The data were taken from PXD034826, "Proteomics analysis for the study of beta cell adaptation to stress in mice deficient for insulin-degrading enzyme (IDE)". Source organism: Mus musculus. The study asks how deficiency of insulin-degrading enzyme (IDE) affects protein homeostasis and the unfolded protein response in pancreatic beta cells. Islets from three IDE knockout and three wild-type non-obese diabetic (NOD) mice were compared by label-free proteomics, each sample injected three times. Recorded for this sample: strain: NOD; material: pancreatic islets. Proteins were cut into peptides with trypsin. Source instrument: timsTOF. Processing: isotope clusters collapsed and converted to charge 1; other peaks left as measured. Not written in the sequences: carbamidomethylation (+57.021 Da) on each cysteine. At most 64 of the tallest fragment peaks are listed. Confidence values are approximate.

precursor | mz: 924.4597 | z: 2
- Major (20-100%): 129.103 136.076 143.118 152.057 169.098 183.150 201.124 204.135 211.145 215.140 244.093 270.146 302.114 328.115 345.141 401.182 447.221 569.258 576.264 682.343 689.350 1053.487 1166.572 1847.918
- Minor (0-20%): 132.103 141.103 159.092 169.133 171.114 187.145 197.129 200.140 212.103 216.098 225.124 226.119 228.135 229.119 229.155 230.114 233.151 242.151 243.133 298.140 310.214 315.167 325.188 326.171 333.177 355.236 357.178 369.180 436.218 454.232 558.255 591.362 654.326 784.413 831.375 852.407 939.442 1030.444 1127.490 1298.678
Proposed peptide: (pyro)-QLTQDLLNSYIENEGK - probable, 90%
Elemental formula: C80H126N20O30; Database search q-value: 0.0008; Protein: Heat shock 70 kDa protein 4L (Hspa4l, P48722); Neutral mass: 1846.905 Da
Peak labels: [(204.135, "y2 +GK"), (333.177, "y3 +E"), (447.221, "y4 +N"), (576.264, "y5 +E"), (689.350, "y6 +I"), (852.407, "y7 +Y"), (939.442, "y8 +S"), (1053.487, "y9 +N"), (1166.572, "y10 +L"), (225.124, "b2 +(pyro)-QL"), (326.171, "b3 +T"), (454.232, "b4 +Q"), (569.258, "b5 +D"), (682.343, "b6 +L"), (129.103, "y1-H2O"), (315.167, "y3-H2O"), (558.255, "y5-H2O"), (436.218, "b4-H2O"), (197.129, "a2"), (1847.918, "precursor"), (345.141, "int TQD"), (357.178, "int QDL"), (136.076, "immonium Y")]